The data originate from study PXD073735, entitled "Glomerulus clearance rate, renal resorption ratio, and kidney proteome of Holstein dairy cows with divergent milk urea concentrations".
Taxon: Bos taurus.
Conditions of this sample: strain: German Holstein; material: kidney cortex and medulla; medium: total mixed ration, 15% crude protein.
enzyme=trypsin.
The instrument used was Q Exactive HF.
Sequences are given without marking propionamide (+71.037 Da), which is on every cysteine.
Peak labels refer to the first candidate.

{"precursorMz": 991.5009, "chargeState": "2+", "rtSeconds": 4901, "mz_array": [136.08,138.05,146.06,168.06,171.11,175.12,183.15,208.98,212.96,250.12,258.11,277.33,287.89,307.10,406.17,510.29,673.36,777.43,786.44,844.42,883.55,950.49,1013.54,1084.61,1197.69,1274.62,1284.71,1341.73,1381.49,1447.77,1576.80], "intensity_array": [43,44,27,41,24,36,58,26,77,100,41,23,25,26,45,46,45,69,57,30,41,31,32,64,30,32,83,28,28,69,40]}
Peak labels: 136.08 [Imm-Y]; 250.12 [a2]; 258.11 [QE internal]; 406.17 [b3]; 510.29 [y4]; 673.36 [y5]; 786.44 [y6]; 844.42 [y14-NH3^2+]; 1084.61 [y9]; 1197.69 [y10]; 1284.71 [y11]; 1447.77 [y12]; 1576.80 [y13]
Rank 1: NYQEYSLANIIYYSLK
Match confidence: confident
Runners-up: none
Theoretical neutral mass: 1980.9833 Da
Matched intensity: 51%
Backbone bonds with an ion: 8 of 15
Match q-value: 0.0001
Order not fixed by the main ion series: N1-Q3, A8-I10, Y13-K16